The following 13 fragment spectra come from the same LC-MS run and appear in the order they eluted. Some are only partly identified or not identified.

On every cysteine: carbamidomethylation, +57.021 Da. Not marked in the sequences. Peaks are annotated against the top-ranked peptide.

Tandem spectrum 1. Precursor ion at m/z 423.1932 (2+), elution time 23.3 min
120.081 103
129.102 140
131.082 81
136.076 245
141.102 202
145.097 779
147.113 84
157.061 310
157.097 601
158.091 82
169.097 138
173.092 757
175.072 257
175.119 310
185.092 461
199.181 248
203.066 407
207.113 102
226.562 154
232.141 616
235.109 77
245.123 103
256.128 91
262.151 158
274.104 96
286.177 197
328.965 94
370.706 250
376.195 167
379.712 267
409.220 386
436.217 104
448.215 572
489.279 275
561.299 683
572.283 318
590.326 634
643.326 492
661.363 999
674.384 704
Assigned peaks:
* 175.119 = y1
* 262.151 = y2
* 409.220 = y3
* 572.283 = y4
* 643.326 = y5
* 203.066 = b2
* 274.104 = b3
* 158.091 = y1-NH3
* 245.123 = y2-NH3
* 175.072 = a2
* 120.081 = imm. F
* 136.076 = imm. Y
Best candidate: SDAYFSR (0.99)
Share of listed intensity explained: 23%; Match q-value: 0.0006; Residues the ladder does not order: S1-D2
Another precursor seems to contribute: TALITDGR (2+), giving b2 173.092, y2 232.141, b3 286.177, y4 448.215, y5 561.299, y6 674.384

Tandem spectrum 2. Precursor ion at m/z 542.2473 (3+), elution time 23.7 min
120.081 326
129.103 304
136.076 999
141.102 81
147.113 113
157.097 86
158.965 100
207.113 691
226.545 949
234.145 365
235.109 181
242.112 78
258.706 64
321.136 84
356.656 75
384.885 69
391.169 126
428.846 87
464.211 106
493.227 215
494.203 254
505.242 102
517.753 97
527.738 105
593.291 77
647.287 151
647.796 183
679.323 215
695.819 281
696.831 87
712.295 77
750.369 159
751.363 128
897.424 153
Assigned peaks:
* 147.113 = y1
* 234.145 = y2
* 493.227 = y5
* 679.323 = y7
* 750.369 = y8
* 897.424 = y9
* 517.753 = y10++
* 647.287 = y13++
* 695.819 = y14++
* 464.211 = y14+++
* 235.109 = b2
* 129.103 = y1-H2O
* 207.113 = a2
* 157.097 = internal VG
* 242.112 = internal PSG
* 494.203 = internal PSGDH
* 120.081 = imm. F
* 136.076 = imm. Y
Best candidate: YAPSGDHFASVGSDSK (0.99)
Share of listed intensity explained: 67%; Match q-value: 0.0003; Residues the ladder does not order: Y1-A2, S4-D6, S10-V11, G12-D14

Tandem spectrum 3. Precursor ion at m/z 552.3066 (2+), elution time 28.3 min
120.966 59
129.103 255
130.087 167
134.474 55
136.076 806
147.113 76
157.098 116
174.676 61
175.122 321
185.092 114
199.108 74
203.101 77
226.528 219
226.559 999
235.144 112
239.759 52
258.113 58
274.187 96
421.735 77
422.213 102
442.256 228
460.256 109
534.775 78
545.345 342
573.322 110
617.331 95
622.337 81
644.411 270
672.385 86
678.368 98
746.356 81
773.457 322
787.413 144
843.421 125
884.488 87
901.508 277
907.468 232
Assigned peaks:
* 175.122 = y1
* 274.187 = y2
* 545.345 = y5
* 644.411 = y6
* 773.457 = y7
* 901.508 = y8
* 203.101 = b2
* 884.488 = y8-NH3
* 442.256 = y8-H2O++
* 185.092 = b2-H2O
Best candidate: TTQEVSAIVR (0.99)
Share of listed intensity explained: 32%; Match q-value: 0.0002; Residues the ladder does not order: S6-I8

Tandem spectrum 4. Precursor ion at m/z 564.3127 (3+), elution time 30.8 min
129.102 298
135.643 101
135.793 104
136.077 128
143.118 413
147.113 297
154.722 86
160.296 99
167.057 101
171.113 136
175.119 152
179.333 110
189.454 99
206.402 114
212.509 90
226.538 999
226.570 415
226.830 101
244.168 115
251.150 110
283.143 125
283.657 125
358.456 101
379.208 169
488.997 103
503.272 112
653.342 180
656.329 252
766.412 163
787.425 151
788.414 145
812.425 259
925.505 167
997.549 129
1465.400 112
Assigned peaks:
* 147.113 = y1
* 244.168 = y2
* 283.657 = y5++
* 653.342 = y6
* 766.412 = y7
* 656.329 = b6
* 812.425 = b8
* 925.505 = b9
* 129.102 = y1-H2O
Best candidate: ARVEEAVGIISHGQPK (0.90)
Share of listed intensity explained: 29%; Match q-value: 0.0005; Residues the ladder does not order: A1-A6, V7-G8, H12-Q14

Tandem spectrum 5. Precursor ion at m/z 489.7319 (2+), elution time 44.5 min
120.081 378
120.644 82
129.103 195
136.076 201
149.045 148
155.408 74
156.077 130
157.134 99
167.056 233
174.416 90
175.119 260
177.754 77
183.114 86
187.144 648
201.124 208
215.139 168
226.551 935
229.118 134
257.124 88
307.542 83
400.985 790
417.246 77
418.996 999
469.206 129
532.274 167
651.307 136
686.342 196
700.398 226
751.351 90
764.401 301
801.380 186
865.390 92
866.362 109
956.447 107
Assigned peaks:
* 175.119 = y1
* 417.246 = y3
* 532.274 = y4
* 229.118 = b2
* 686.342 = y6-CH4SO
* 201.124 = a2
Best candidate: LDAM(+15.99)DLER (0.90)
Share of listed intensity explained: 13%; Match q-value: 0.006; Residues the ladder does not order: L1-D2, A3-M4, L6-E7

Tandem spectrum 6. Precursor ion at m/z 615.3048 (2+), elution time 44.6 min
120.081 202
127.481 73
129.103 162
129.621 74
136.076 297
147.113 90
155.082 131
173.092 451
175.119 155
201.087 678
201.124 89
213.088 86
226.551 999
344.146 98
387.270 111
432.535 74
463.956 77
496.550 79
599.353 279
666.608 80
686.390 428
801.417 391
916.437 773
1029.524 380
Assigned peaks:
* 175.119 = y1
* 387.270 = y3
* 599.353 = y5
* 686.390 = y6
* 801.417 = y7
* 916.437 = y8
* 1029.524 = y9
* 201.087 = b2
* 173.092 = a2
* 213.088 = internal PD
* 344.146 = internal IDD
Best candidate: AEIDDSPDVLR (0.99)
Share of listed intensity explained: 61%; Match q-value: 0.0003; Residues the ladder does not order: A1-E2, P7-D8, V9-L10

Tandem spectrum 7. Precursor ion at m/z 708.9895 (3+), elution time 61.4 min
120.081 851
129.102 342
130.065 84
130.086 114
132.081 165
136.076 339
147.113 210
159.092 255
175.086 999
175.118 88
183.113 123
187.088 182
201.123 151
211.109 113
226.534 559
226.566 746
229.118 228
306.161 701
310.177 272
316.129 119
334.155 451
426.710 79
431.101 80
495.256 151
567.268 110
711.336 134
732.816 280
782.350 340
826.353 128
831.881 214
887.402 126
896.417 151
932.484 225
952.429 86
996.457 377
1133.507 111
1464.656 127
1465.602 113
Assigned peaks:
* 147.113 = y1
* 310.177 = y2
* 495.256 = y4
* 711.336 = y6
* 826.353 = y7
* 996.457 = y9
* 1133.507 = y10
* 567.268 = y10++
* 732.816 = y13++
* 782.350 = y14++
* 831.881 = y15++
* 896.417 = y16++
* 334.155 = b2
* 129.102 = y1-H2O
* 130.086 = y1-NH3
* 211.109 = y3-NH3++
* 887.402 = y16-H2O++
* 306.161 = a2
* 201.123 = internal EV-CO
* 229.118 = internal EV
* 316.129 = internal WE
* 120.081 = imm. F
* 136.076 = imm. Y
* 159.092 = imm. W
Best candidate: FWEVVSDEHGIDTDGQYK (0.99)
Share of listed intensity explained: 63%; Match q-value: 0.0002; Residues the ladder does not order: F1-W2, S6-E8, G10-I11, T13-D14, G15-Q16

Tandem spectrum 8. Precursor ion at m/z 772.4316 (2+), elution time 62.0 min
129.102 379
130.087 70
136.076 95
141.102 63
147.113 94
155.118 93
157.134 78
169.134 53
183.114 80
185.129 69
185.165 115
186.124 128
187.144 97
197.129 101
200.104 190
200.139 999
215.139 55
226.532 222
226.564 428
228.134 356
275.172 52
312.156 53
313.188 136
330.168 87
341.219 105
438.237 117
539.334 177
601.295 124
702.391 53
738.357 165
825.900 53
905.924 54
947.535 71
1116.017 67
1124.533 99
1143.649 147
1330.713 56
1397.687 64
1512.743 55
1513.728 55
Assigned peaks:
* 147.113 = y1
* 947.535 = y9
* 1143.649 = y11
* 215.139 = b2
* 330.168 = b3
* 129.102 = y1-H2O
* 130.087 = y1-NH3
* 197.129 = b2-H2O
* 312.156 = b3-H2O
* 187.144 = a2
Best candidate: ITDAPVTETAIATLK (0.90)
Share of listed intensity explained: 21%; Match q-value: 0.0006; Residues the ladder does not order: I1-T2, P5-V6, T7-L14

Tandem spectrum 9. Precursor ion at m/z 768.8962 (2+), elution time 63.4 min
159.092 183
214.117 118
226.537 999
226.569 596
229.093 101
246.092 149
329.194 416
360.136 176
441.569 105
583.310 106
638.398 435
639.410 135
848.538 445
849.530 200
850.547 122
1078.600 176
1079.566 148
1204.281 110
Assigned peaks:
* 329.194 = y3
* 638.398 = y6
* 848.538 = y8
* 1078.600 = y10
* 246.092 = b2
* 360.136 = b3
Best candidate: MNNVDDPIPIVPGR (0.90)
Share of listed intensity explained: 38%; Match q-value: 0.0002; Residues the ladder does not order: M1-N2, P7-I8, P9-V11, P12-R14

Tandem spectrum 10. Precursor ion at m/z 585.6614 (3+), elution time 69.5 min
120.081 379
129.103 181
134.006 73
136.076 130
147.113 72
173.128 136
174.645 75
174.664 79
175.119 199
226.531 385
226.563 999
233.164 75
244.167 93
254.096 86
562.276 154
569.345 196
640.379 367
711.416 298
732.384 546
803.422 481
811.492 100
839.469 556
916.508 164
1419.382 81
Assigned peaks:
* 175.119 = y1
* 562.276 = y4
* 732.384 = y6
* 803.422 = y7
* 916.508 = y8
* 569.345 = b5
* 640.379 = b6
* 711.416 = b7
* 839.469 = b8
Best candidate: RALLDAAQIAGLNCLR (0.99)
Share of listed intensity explained: 50%; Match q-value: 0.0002; Residues the ladder does not order: R1-D5, G11-L12, N13-L15

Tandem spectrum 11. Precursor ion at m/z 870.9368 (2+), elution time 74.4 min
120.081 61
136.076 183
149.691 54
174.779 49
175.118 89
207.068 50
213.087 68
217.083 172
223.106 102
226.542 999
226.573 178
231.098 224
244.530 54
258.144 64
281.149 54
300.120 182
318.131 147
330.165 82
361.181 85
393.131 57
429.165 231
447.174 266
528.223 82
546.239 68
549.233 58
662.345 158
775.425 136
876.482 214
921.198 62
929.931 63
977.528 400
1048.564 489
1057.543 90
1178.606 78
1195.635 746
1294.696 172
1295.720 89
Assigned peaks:
* 175.118 = y1
* 361.181 = y3
* 662.345 = y6
* 775.425 = y7
* 876.482 = y8
* 977.528 = y9
* 1048.564 = y10
* 1195.635 = y11
* 1294.696 = y12
* 217.083 = b2
* 318.131 = b3
* 447.174 = b4
* 546.239 = b5
* 1178.606 = y11-NH3
* 300.120 = b3-H2O
* 429.165 = b4-H2O
* 528.223 = b5-H2O
* 213.087 = internal TE-H2O
* 231.098 = internal TE
* 330.165 = internal TEV
* 120.081 = imm. F
Best candidate: TDTEVFATTISTIGER (0.99)
Share of listed intensity explained: 65%; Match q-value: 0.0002; Residues the ladder does not order: T1-D2, S11-I13, G14-E15

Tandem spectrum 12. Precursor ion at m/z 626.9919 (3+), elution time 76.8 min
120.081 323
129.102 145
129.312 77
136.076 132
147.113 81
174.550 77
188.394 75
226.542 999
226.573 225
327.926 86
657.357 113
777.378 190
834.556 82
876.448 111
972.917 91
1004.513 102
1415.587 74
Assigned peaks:
* 147.113 = y1
* 777.378 = y6
* 876.448 = y7
* 1004.513 = y8
* 657.357 = b7
* 129.102 = y1-H2O
* 120.081 = imm. F
Best candidate: AADKSALFAQVSDEIWK (0.90)
Share of listed intensity explained: 36%; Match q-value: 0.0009; Residues the ladder does not order: A1-L7, F8-A9, S12-W16

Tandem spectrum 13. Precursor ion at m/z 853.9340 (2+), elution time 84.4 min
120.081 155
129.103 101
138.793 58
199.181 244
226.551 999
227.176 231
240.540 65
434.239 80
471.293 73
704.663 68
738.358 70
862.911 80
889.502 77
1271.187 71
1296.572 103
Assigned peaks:
* 434.239 = y3
* 1296.572 = y11
* 227.176 = b2
* 129.103 = y1-H2O
* 199.181 = a2
Best candidate: LILADGTCAMNLWTK (0.60)

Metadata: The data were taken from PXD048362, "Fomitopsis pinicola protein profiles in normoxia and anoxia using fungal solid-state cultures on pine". This one is from Fomitopsis pinicola. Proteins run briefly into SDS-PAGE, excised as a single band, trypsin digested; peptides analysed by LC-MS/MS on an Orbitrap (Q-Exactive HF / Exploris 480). For digestion, trypsin was used. Data acquired on Orbitrap Exploris 480.